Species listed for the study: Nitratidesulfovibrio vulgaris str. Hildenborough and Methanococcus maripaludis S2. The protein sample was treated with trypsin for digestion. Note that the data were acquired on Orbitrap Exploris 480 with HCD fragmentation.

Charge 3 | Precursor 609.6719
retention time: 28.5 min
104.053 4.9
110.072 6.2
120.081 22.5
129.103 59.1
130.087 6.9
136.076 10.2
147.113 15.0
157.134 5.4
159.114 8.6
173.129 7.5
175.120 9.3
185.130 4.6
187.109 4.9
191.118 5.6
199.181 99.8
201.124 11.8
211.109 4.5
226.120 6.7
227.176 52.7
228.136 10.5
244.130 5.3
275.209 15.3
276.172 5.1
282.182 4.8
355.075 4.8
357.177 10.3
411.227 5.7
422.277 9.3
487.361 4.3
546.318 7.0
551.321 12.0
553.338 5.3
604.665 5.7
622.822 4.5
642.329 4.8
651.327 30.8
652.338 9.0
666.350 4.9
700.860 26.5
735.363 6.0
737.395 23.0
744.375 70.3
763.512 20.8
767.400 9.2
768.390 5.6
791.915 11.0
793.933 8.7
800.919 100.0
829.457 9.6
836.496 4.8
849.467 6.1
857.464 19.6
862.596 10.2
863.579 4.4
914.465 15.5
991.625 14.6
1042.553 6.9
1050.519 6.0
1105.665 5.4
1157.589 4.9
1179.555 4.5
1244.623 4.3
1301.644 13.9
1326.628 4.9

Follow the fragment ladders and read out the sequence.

Precursor at m/z 609.6719 and 3+, hence neutral mass 1825.994 Da.

With water plus a proton (19.018) as the starting point, the y ladder from the C-terminus reads:
y1 147.113: +128.095 = K
y2 275.209: +128.096 = K
y3 422.277: +147.068 = F
y4 551.321: +129.044 = E
y5 666.350: +115.029 = D
y6 767.400: +101.050 = T
y7 914.465: +147.065 = F
y8 1042.553: +128.088 = K
y9 1157.589: +115.036 = D
y10 1244.623: +87.034 = S
y11 1301.644: +57.021 = G
Beyond the last y ion, up to the whole peptide (MH+): 525.36 = an unassigned stretch

Result: <gap 525.36>GSDKFTDEFKK, incomplete where a mass is shown.

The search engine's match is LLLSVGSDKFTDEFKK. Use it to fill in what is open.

- LLLSV: calculated 525.353, observed 525.36
Its calculated mass is 1825.983 Da, and the precursor gives 1825.994.

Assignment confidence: almost certain
Interpreted peaks:
800.919  y14^2+
199.181  a2
744.375  y13^2+
129.103  y1-H2O
227.176  b2
651.327  y11^2+
700.860  y12^2+
120.081  immonium F
857.464  y15^2+
914.465  y7
275.209  y2
147.113  y1
1301.644  y11
551.321  y4
201.124  internal LS
791.915  y14-H2O^2+
422.277  y3
767.400  y6
159.114  internal SV-CO
173.129  internal LS-CO
1042.553  y8
130.087  y1-NH3
735.363  y13-H2O^2+
768.390  b14-NH3^2+
244.130  internal DK
276.172  internal KF
187.109  internal SV
1157.589  y9
666.350  y5
1244.623  y10